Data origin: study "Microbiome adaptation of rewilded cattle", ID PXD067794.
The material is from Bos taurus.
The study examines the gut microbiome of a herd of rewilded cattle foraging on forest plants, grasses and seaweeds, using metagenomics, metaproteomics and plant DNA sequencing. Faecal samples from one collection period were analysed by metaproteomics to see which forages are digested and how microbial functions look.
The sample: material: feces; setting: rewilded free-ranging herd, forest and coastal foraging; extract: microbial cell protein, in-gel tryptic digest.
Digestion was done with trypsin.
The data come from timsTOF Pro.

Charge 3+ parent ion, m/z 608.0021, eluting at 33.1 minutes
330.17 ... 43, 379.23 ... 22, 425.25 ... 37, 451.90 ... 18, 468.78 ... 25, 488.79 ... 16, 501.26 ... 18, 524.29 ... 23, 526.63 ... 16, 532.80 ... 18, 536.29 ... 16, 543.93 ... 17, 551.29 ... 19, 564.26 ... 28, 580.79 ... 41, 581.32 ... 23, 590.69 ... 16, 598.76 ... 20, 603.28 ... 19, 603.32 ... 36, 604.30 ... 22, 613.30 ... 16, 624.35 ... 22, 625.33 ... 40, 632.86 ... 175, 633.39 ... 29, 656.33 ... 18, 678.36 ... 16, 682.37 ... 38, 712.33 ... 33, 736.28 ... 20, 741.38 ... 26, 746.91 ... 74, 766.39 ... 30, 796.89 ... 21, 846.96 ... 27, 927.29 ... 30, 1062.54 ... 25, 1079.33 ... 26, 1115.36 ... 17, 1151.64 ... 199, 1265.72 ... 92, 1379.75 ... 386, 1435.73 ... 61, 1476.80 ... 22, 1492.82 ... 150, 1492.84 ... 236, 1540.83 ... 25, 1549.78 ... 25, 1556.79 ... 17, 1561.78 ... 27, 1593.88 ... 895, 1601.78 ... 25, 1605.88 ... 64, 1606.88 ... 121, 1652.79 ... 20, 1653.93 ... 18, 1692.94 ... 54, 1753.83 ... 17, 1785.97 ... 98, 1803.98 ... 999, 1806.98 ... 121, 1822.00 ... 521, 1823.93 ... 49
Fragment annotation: 1593.88 = y14; 1822.00 = prec; 1379.75 = y12; 1492.84 = y13; 1151.64 = y10; 632.86 = y11^2; 746.91 = y13^2; 1692.94 = y15; 330.17 = b3; 425.25 = b4-H2O; 468.78 = y8^2; 524.29 = y9-NH3^2; 624.35 = y11-NH3^2; 532.80 = y9^2
Proposed peptide: EVTLDLSQHQGIAVRR 0.99
Theoretical neutral mass: 1820.9857 Da
Mass error: -0.7 ppm
Matched intensity: 50%
Bonds covered: 8 of 15
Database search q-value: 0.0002
Source protein: Sulfhydryl oxidase (QSOX1, F1MM32)
Residues: 203-218
Order not fixed by the main ion series: H9-R16